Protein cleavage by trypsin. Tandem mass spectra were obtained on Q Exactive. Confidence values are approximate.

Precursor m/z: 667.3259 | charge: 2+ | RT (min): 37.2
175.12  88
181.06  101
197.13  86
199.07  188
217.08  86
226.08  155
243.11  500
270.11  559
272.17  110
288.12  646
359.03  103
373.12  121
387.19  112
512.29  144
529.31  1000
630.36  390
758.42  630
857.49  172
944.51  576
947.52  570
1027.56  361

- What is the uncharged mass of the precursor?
  By the relation M = (m/z − 1.00728) × 2, M is 1332.637 Da.

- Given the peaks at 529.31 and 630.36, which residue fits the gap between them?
  The spacing comes out at 101.05. That corresponds to threonine (T), residue mass 101.05.

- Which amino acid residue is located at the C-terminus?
  R, that is, arginine.

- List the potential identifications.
  NQM[Oxidation]SVQTPGSLR
How sure: 90%
Other candidates: -

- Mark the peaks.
  175.12 = y1, 529.31 = y5, 630.36 = y6, 758.42 = y7, 857.49 = y8, 944.51 = y9, 243.11 = b2, 512.29 = y5-NH3, 1027.56 = y10-CH4SO, 226.08 = b2-NH3, 373.12 = b3-NH3

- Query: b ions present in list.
  b2.

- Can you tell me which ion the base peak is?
  m/z 529.31 is due to y5, that is, the last 5 residues (PGSLR), charge 1+.

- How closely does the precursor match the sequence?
  m/z (calc) = 667.3301; error = -6.3 ppm.